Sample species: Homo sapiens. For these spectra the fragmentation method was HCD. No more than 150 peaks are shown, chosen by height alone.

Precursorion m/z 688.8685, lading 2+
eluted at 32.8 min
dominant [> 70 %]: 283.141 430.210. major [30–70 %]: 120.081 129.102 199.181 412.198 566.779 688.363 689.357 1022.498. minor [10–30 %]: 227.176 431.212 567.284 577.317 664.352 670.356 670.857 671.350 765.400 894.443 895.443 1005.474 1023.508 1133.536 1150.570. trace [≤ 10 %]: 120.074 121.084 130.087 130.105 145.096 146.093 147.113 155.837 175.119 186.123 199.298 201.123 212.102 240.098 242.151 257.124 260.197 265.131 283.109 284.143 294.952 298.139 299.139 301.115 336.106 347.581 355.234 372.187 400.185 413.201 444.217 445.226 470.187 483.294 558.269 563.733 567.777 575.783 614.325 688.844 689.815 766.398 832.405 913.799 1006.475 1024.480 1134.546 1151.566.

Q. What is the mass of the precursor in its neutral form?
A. (m/z − 1.00728) × 2 = 1375.722 Da.

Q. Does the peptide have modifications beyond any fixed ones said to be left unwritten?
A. Modifications to report: none.

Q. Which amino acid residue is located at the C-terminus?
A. It is lysine (K).

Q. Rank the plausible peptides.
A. LLQQETSSTELK
How sure: 99%

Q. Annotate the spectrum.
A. 147.113 [y1] | 260.197 [y2] | 577.317 [y5] | 664.352 [y6] | 765.400 [y7] | 894.443 [y8] | 1022.498 [y9] | 1150.570 [y10] | 575.783 [y10(2+)] | 227.176 [b2] | 355.234 [b3] | 483.294 [b4] | 129.102 [y1-18] | 130.087 [y1-17] | 1005.474 [y9-17] | 1133.536 [y10-17] | 566.779 [y10-18(2+)] | 199.181 [a2] | 431.212 [internal STEL] | 130.105 [y1-18 13C] | 567.284 [y10-18(2+) 13C] | 766.398 [y7 13C] | 895.443 [y8 13C] | 1006.475 [y9-17 13C] | 1023.508 [y9 13C] | 1134.546 [y10-17 13C] | 1151.566 [y10 13C]